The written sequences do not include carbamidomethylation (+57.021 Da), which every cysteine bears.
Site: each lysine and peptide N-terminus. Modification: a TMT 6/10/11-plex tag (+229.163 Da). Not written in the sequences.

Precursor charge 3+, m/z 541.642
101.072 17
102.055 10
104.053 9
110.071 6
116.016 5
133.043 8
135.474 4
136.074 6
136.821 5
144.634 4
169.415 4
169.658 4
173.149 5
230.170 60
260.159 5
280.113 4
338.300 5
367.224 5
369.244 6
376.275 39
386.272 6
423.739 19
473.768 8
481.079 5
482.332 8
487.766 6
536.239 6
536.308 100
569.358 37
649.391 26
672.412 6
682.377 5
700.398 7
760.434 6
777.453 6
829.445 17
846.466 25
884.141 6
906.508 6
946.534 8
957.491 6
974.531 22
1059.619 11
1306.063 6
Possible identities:
#1 RLSMEQICK (0.99)
PTMs: only the fixed ones | Molecular formula: C63[13C]8H125N17[15N]2O19S2 | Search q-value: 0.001 | Protein: Serine/threonine-protein kinase SIK3 (SIK3, Q9Y2K2) | Measured neutral mass: 1621.904 Da | Residues whose order the peaks leave open: L2-E5
Peak identities: y1 at 376.275 | y2 at 536.308 | y3 at 649.391 | y4 at 777.453 | b1 at 386.272 | b5 at 846.466 | b5^2+ at 423.739 | b6 at 974.531 | b6^2+ at 487.766 | b2-17 at 482.332 | b3-17 at 569.358 | b4-17 at 700.398 | b5-17 at 829.445 | b6-17 at 957.491 | a6 at 946.534 | immonium Q at 101.072 | immonium E at 102.055 | immonium M at 104.053 | immonium C(cam) at 133.043 | whole tag at 230.170

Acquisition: Material from Homo sapiens was analysed. Experimental condition: material: lysate mix of HEK293, K-562, HepG2 cells and placenta; method: kinobeads pull-down, TMT labelled. Digestion enzyme: trypsin.